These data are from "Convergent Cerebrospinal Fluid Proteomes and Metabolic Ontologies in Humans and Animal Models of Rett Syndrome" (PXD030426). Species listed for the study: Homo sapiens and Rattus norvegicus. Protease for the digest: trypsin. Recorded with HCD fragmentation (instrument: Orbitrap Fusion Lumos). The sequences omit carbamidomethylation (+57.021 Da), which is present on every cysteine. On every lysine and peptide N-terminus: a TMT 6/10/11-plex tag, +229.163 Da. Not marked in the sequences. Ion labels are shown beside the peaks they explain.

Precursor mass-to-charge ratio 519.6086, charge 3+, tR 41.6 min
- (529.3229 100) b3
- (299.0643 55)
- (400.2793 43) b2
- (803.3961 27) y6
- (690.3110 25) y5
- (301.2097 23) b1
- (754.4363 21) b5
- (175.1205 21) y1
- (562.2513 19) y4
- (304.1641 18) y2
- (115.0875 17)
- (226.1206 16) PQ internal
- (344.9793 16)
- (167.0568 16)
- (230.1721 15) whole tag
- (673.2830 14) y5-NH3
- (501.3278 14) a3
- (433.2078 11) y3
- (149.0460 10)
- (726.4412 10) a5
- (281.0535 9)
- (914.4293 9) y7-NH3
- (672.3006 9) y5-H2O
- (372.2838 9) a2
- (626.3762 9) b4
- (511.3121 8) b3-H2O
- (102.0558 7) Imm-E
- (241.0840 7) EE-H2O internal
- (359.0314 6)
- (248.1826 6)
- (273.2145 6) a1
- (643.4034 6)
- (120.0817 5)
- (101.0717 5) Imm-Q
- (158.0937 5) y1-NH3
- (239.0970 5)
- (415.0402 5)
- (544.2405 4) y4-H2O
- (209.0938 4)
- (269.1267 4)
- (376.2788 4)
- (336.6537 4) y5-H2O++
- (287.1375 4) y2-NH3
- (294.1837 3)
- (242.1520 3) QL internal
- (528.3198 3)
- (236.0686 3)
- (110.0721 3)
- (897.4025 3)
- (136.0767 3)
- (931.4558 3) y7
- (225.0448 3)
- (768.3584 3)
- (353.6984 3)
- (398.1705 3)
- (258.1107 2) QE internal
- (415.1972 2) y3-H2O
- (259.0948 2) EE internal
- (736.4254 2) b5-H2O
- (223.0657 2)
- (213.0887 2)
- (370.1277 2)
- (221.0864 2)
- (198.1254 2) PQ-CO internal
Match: AVEPQLQEEER (99%)
Formula: C63[13C]4H110N17[15N]O24
Theoretical neutral mass: 1555.8045 Da
Backbone bonds with an ion: 10 of 10
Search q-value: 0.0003
Protein match: Phospholipid transfer protein (PLTP, P55058)
Position in protein: 252-262
Species: Homo sapiens